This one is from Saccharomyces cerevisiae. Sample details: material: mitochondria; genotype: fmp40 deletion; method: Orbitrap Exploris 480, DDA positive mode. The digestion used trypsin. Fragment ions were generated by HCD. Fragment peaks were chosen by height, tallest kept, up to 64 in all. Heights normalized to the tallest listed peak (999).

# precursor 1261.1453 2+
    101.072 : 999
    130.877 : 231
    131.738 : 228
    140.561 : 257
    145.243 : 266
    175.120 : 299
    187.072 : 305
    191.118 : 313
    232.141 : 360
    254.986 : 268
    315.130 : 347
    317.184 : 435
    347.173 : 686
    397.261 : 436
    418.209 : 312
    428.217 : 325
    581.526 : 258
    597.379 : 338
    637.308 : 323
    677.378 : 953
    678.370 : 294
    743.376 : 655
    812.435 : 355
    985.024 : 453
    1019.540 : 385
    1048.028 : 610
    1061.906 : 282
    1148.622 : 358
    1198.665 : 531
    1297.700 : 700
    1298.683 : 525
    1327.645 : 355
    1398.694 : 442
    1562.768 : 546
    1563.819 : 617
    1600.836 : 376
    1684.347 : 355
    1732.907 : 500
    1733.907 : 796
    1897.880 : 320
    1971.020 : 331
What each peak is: y1 = 175.120, y2 = 232.141, y6 = 677.378, y9 = 1019.540, y16 = 1732.907, b4 = 428.217, Q immonium = 101.072, y16 13C = 1733.907
Assignment: IGEQPTYGISNTLQNEVGFQLGR (probable)
Mods: none; Formula: C110H173N31O37; Theoretical neutral mass: 2520.2609 Da; Mass error: +6.0 ppm; Share of listed intensity explained: 26%; Cleavages seen: 6 of 22; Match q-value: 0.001; Taxon: Saccharomyces cerevisiae; Precursor neutral mass: 2520.276 Da; Order not fixed by the main ion series: I1-Q4, P5-Y7, G8-Q14, N15-V17, G18-L21